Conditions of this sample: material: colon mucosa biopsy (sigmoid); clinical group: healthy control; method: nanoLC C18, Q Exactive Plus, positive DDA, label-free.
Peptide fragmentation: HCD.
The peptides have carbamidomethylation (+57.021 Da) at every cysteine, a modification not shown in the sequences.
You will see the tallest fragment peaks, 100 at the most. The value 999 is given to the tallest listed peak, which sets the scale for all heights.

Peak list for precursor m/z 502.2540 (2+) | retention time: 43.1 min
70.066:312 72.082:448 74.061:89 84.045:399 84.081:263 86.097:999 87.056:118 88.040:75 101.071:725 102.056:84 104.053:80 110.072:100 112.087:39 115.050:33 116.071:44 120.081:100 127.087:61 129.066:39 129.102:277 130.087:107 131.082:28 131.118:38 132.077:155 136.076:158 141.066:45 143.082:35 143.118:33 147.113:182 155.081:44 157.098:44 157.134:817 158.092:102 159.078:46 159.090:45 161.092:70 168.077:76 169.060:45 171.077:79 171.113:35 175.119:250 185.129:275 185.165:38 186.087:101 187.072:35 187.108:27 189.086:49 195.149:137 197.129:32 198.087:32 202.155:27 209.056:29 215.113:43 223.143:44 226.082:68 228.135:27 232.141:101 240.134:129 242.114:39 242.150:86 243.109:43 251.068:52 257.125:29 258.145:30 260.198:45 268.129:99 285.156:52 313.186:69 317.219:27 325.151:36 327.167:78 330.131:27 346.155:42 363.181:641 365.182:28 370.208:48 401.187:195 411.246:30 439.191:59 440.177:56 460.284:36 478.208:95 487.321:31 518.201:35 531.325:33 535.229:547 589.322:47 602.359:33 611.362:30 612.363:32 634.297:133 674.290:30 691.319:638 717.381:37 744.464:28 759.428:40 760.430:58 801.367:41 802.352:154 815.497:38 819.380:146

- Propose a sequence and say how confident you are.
  ALQGVGDMGR (very high, 99%)

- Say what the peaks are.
  - immonium V, 72.082
- immonium Q-17, 84.045
- immonium L/I, 86.097
- immonium D, 88.040
- immonium Q, 101.071
- immonium M, 104.053
- immonium R-17, 112.087
- int GV-28, 129.102
- int GV, 157.098
- a2, 157.134
- y1-17, 158.092
- y1, 175.119
- b2, 185.129
- int QG, 186.087
- y2-17, 215.113
- y2, 232.141
- int LQ, 242.150
- int QGV, 285.156
- b3, 313.186
- y3-17, 346.155
- y3, 363.181
- b4, 370.208
- y8-18^2, 401.187
- y4, 478.208
- y5-17, 518.201
- y5, 535.229
- y6, 634.297
- y7-17, 674.290
- y7, 691.319
- y8-18, 801.367
- y8-17, 802.352
- y8, 819.380

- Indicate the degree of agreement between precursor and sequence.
  The mass error is +1.8 ppm, as the calculated m/z is 502.2531.

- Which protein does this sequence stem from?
  Serum amyloid A-4 protein (SAA4, P35542), residues 28 to 37.

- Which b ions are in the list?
  b2, b3 and b4.